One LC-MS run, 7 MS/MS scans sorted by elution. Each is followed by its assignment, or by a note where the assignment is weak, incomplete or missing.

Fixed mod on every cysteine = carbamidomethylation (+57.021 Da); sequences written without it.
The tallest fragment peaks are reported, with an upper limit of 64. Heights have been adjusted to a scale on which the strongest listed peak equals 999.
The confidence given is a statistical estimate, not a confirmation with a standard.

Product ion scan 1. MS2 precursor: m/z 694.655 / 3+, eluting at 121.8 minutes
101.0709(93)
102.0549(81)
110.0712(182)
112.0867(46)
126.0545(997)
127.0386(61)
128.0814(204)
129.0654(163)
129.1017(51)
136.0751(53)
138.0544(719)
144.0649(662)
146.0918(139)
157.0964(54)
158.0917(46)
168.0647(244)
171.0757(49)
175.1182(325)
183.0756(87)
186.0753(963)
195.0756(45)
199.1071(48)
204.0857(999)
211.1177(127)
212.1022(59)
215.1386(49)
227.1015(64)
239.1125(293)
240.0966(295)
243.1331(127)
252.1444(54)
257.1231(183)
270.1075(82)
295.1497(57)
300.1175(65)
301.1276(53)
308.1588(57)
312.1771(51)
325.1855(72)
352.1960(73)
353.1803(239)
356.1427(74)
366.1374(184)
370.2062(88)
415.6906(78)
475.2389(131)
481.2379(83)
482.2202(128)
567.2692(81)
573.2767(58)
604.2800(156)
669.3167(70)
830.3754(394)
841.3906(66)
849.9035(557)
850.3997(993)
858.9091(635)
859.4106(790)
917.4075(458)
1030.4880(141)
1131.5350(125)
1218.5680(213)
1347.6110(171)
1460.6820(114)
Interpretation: QQLESTISPEEYHR with O-linked sugar of composition HexNAc1Hex1 (+365.132 Da); the site is not settled
Match probability: 0.90
Other contenders: none
Fragment annotation:
| m/z | ion |
|---|---|
| 204.0857 | oxonium HexNAc |
| 186.0753 | oxonium HexNAc-H2O |
| 859.4106 | Y0++ iso1 |
| 138.0544 | oxonium HexNAc fragment |
| 144.0649 | oxonium HexNAc fragment |
| 858.9091 | Y0++ |
| 917.4075 | y7 |
| 830.3754 | y6 |
| 175.1182 | y1 |
| 240.0966 | b2-NH3 |
| 239.1125 | b2-H2O |
| 168.0647 | oxonium HexNAc-2H2O |
| 353.1803 | b3-NH3 |
| 1218.5680 | y10 |
| 366.1374 | oxonium HexHexNAc |
| 257.1231 | b2 |
| 110.0712 | H immonium |
| 1347.6110 | y11 |
| 604.2800 | y4 |
| 1030.4880 | y8 |
| 475.2389 | y3 |
| 482.2202 | b4-NH3 |
| 243.1331 | internal-LE |
| 1131.5350 | y9 |
| 1460.6820 | y12 |
| 101.0709 | a1 |
| 370.2062 | b3 |
| 481.2379 | b4-H2O |
| 102.0549 | E immonium |
| 415.6906 | y6++ |
| 356.1427 | internal-PEE |
| 352.1960 | b3-H2O |
| 669.3167 | b6-H2O |
| 227.1015 | internal-PE |
| 295.1497 | y2-NH3 |
| 301.1276 | internal-YH |
| 136.0751 | Y immonium |
| 312.1771 | y2 |
| 215.1386 | internal-TI |
| 199.1071 | internal-PE-CO |
| 158.0917 | y1-NH3 |
| 112.0867 | R-NH3 immonium |

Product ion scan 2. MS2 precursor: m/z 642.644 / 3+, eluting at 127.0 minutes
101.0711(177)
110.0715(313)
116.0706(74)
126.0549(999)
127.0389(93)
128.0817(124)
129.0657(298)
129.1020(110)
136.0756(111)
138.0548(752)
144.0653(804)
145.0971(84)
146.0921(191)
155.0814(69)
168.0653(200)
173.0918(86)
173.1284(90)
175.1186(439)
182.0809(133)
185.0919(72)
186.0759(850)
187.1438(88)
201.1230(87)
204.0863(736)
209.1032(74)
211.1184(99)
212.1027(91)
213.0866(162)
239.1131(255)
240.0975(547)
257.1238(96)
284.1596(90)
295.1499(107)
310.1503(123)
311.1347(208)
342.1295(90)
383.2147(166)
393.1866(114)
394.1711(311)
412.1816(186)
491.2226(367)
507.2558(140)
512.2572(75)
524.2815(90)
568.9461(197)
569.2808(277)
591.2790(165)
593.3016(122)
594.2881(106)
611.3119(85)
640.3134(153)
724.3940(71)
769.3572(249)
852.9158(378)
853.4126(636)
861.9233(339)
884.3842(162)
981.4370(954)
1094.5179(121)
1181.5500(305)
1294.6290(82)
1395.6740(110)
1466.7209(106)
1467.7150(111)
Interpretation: QQATISLPDEQEAHR and O-linked sugar of composition HexNAc1 (+203.079 Da), position not fixed by the fragments
Match probability: 0.90
Other contenders: none
Fragment annotation:
| m/z | ion |
|---|---|
| 981.4370 | y8 |
| 186.0759 | oxonium HexNAc-H2O |
| 144.0653 | oxonium HexNAc fragment |
| 138.0548 | oxonium HexNAc fragment |
| 204.0863 | oxonium HexNAc |
| 240.0975 | b2-NH3 |
| 175.1186 | y1 |
| 491.2226 | y8++ |
| 861.9233 | Y0++ |
| 110.0715 | H immonium |
| 1181.5500 | y10 |
| 239.1131 | b2-H2O |
| 769.3572 | y6 |
| 311.1347 | b3-NH3 |
| 168.0653 | oxonium HexNAc-2H2O |
| 412.1816 | b4-NH3 |
| 101.0711 | a1 |
| 383.2147 | y3 |
| 591.2790 | y10++ |
| 884.3842 | y7 |
| 213.0866 | internal-PD |
| 640.3134 | y5 |
| 310.1503 | b3-H2O |
| 1094.5179 | y9 |
| 1467.7150 | y13 iso1 |
| 1395.6740 | y12 |
| 295.1499 | y2-NH3 |
| 1466.7209 | y13 |
| 257.1238 | b2 |
| 524.2815 | b5-H2O |
| 173.1284 | internal-IS-CO |
| 342.1295 | internal-PDE |
| 201.1230 | internal-IS |
| 173.0918 | internal-AT |
| 611.3119 | b6-H2O |
| 145.0971 | internal-AT-CO |
| 1294.6290 | y11 |
| 512.2572 | y4 |
| 209.1032 | internal-AH |
| 185.0919 | internal-PD-CO |
| 724.3940 | b7-H2O |
| 155.0814 | internal-AT-H2O |

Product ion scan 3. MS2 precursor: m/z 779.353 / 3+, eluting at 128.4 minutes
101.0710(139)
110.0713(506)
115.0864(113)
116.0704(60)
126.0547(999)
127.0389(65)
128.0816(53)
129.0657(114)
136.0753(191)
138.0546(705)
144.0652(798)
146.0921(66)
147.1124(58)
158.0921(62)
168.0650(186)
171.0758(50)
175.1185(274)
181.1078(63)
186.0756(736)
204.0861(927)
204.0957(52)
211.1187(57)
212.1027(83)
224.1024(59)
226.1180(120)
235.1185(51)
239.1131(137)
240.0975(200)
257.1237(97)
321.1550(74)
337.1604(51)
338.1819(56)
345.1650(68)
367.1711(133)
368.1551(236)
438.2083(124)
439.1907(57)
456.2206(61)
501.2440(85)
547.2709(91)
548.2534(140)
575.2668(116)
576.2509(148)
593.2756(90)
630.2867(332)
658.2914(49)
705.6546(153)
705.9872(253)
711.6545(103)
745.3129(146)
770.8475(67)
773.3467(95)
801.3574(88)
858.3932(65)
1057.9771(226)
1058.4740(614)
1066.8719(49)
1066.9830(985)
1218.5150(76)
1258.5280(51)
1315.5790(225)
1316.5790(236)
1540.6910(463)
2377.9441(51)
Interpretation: QQQAHPQPSGSELDEYYR with O-linked sugar of composition HexNAc1 (+203.079 Da) (unlocalised)
Match probability: 0.90
Other contenders: none
Fragment annotation:
| m/z | ion |
|---|---|
| 1066.9830 | Y0++ |
| 204.0861 | oxonium HexNAc |
| 144.0652 | oxonium HexNAc fragment |
| 186.0756 | oxonium HexNAc-H2O |
| 138.0546 | oxonium HexNAc fragment |
| 110.0713 | H immonium |
| 1540.6910 | y13 |
| 630.2867 | y4 |
| 175.1185 | y1 |
| 1316.5790 | y11 iso1 |
| 368.1551 | b3-NH3 |
| 1315.5790 | y11 |
| 240.0975 | b2-NH3 |
| 136.0753 | Y immonium |
| 168.0650 | oxonium HexNAc-2H2O |
| 576.2509 | b5-NH3 |
| 745.3129 | y5 |
| 101.0710 | a1 |
| 239.1131 | b2-H2O |
| 367.1711 | b3-H2O |
| 438.2083 | b4-H2O |
| 226.1180 | internal-PQ |
| 575.2668 | b5-H2O |
| 711.6545 | Y0+++ |
| 257.1237 | b2 |
| 593.2756 | b5 |
| 801.3574 | b7-NH3 |
| 501.2440 | y3 |
| 1218.5150 | y10 |
| 321.1550 | y2-NH3 |
| 770.8475 | y13++ |
| 858.3932 | y6 |
| 158.0921 | y1-NH3 |
| 456.2206 | b4 |
| 439.1907 | b4-NH3 |
| 338.1819 | y2 |
| 235.1185 | internal-HP |
| 337.1604 | internal-QAH |
| 658.2914 | y11++ |

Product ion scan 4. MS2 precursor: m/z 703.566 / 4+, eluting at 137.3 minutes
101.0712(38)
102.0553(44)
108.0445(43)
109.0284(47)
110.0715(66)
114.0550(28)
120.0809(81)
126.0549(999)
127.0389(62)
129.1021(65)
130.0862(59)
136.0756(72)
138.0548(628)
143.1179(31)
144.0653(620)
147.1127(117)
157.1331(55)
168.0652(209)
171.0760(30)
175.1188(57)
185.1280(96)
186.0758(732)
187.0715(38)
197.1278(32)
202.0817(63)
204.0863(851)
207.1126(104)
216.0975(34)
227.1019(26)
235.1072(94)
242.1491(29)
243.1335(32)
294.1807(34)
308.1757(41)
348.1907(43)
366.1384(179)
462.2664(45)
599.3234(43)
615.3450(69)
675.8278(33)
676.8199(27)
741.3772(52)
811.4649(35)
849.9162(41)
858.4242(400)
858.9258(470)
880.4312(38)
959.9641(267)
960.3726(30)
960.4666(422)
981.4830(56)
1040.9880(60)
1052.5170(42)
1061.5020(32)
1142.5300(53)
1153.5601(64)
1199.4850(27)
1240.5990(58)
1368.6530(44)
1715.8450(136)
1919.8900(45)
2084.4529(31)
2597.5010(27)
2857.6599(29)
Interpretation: SFIQSTATSGHHSISR with O-linked sugar of composition HexNAc3Hex3 (+1095.397 Da) (unlocalised)
Match probability: 0.90
Other contenders: none
Fragment annotation:
| m/z | ion |
|---|---|
| 204.0863 | oxonium HexNAc |
| 186.0758 | oxonium HexNAc-H2O |
| 138.0548 | oxonium HexNAc fragment |
| 144.0653 | oxonium HexNAc fragment |
| 858.9258 | Y0++ iso1 |
| 960.4666 | Y1++ iso1 |
| 858.4242 | Y0++ |
| 959.9641 | Y1++ |
| 168.0652 | oxonium HexNAc-2H2O |
| 366.1384 | oxonium HexHexNAc |
| 1715.8450 | Y0 |
| 207.1126 | a2 |
| 235.1072 | b2 |
| 120.0809 | F immonium |
| 110.0715 | H immonium |
| 1153.5601 | y11 |
| 1240.5990 | y12 |
| 175.1188 | y1 |
| 981.4830 | y9 |
| 741.3772 | y14++ |
| 462.2664 | y4 |
| 1368.6530 | y13 |
| 599.3234 | y5 |
| 348.1907 | b3 |
| 1052.5170 | y10 |
| 101.0712 | Q immonium |
| 880.4312 | y8 |
| 216.0975 | internal-QS |
| 675.8278 | y13-H2O++ |
| 242.1491 | internal-IQ |

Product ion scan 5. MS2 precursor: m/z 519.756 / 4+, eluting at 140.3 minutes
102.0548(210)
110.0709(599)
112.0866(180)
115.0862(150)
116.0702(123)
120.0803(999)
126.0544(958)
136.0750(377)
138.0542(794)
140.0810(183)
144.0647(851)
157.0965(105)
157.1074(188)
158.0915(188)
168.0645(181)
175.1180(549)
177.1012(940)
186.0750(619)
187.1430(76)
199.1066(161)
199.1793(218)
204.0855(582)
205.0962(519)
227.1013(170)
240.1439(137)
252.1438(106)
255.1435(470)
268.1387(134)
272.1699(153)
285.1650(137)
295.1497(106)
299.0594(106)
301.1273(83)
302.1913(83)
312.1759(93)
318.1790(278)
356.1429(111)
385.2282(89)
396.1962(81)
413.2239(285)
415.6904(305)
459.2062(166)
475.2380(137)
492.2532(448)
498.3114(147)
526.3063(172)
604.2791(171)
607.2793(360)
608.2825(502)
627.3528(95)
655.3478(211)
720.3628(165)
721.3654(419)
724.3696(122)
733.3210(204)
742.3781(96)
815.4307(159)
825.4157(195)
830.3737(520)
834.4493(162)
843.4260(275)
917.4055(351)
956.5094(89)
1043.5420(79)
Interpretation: no peptide assigned

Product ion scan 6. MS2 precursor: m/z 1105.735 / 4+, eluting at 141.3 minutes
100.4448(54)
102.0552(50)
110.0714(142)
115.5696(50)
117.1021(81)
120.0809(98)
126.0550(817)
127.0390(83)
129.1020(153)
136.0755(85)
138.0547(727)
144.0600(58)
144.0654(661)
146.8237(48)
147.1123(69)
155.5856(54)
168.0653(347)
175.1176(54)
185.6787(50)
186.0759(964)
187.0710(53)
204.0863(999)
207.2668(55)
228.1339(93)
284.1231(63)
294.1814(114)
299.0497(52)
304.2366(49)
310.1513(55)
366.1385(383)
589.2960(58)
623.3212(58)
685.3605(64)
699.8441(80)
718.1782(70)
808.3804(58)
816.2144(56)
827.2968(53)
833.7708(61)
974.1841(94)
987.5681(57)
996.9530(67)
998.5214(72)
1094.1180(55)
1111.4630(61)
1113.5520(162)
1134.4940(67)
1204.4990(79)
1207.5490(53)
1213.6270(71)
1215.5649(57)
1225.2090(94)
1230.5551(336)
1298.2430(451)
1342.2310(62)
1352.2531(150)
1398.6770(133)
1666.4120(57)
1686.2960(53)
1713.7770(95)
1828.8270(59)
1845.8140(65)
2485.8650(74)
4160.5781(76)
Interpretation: none found

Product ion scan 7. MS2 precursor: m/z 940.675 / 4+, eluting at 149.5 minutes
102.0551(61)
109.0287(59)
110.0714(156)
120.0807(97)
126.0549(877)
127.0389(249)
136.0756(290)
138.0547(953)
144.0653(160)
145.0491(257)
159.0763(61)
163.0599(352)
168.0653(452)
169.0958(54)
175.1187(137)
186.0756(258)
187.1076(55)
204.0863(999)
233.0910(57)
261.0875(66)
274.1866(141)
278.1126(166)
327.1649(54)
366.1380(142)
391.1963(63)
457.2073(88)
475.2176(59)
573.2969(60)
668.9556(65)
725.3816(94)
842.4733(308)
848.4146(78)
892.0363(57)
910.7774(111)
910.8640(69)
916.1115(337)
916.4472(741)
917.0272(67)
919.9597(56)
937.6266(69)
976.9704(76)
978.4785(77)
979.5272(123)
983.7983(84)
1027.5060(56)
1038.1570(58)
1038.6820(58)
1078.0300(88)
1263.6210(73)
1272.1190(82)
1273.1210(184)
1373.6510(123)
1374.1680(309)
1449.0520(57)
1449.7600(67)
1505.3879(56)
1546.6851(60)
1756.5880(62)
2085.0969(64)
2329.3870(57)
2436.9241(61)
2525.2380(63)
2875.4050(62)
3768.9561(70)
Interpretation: YN[Glycan:HexNAc2Hex5]ITVDATTDGIHYHPGTAIEVR
Match probability: 0.90
Other contenders: none
Fragment annotation:
| m/z | ion |
|---|---|
| 204.0863 | oxonium HexNAc |
| 138.0547 | oxonium HexNAc fragment |
| 916.4472 | Y1+++ iso1 |
| 168.0653 | oxonium HexNAc-2H2O |
| 916.1115 | Y1+++ |
| 842.4733 | y8 |
| 136.0756 | Y immonium |
| 186.0756 | oxonium HexNAc-H2O |
| 278.1126 | b2 |
| 144.0653 | oxonium HexNAc fragment |
| 110.0714 | H immonium |
| 366.1380 | oxonium HexHexNAc |
| 274.1866 | y2 |
| 175.1187 | y1 |
| 979.5272 | y9 |
| 725.3816 | y13++ |
| 983.7983 | Y2+++ |
| 1272.1190 | Y0++ |
| 848.4146 | Y0+++ |
| 976.9704 | y18++ |
| 1449.7600 | y13 |
| 261.0875 | b2-NH3 |
| 391.1963 | b3 |
| 102.0551 | E immonium |
| 159.0763 | internal-GT |
| 573.2969 | b5-H2O |
| 475.2176 | b4-NH3 |
| 327.1649 | internal-PGTA |

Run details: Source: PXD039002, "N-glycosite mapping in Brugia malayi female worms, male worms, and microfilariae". Species: Brugia malayi. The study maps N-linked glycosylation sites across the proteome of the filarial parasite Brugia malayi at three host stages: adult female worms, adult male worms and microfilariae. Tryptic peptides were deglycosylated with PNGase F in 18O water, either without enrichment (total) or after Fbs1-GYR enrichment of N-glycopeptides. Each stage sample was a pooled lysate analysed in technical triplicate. Recorded for this sample: material: whole worms; time: adult male; treatment: PNGase F deglycosylation in 18O water; extract: total tryptic peptides (no enrichment). Proteins were proteolysed with trypsin. Note that the instrument was Q Exactive.